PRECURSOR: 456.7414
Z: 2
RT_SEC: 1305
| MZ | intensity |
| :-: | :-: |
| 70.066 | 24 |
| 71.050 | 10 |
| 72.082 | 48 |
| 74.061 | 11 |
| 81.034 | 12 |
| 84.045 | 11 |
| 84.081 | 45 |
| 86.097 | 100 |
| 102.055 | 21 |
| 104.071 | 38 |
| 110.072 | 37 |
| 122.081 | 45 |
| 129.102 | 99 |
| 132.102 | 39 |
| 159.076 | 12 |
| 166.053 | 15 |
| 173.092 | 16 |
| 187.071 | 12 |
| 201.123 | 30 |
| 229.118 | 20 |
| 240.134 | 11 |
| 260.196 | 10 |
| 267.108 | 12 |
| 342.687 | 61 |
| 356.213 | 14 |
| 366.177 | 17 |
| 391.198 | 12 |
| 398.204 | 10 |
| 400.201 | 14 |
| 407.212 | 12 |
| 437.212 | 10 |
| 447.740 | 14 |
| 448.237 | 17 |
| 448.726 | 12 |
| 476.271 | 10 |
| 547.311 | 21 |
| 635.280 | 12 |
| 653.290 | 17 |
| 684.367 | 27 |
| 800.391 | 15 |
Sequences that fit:
* VEHASEKL - secure
Formula: C39H65N11O14; Precursor mass error: -3.3 ppm; Backbone bonds with an ion: 6 of 7; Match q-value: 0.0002; From protein: Mitofusin-2 (MFN2, O95140); Location: 666-673
Annotated peaks:
132.102: y1
260.196: y2
476.271: y4
547.311: y5
684.367: y6
342.687: y6++
407.212: y7++
229.118: b2
366.177: b3
437.212: b4
653.290: b6
391.198: b7++
398.204: y7-H2O++
635.280: b6-H2O
201.123: a2
447.740: prec-H2O++
159.076: int AS
267.108: int EH
72.082: Imm-V
84.045: Imm-E-H2O
84.081: Imm-K-NH3
86.097: Imm-L/I
102.055: Imm-E
110.072: Imm-H

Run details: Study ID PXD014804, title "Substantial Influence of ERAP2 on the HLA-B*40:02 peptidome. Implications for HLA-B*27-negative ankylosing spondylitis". Source species: Homo sapiens. Recorded for this sample: strain: HMy2.C1R transfected with HLA-B*40:02; material: B lymphoblastoid cells; extract: HLA class I-bound peptides (W6/32 immunoaffinity, acid elution). Sample preparation did not include digestion with a protease. MS instrument: Q Exactive | fragmentation: HCD.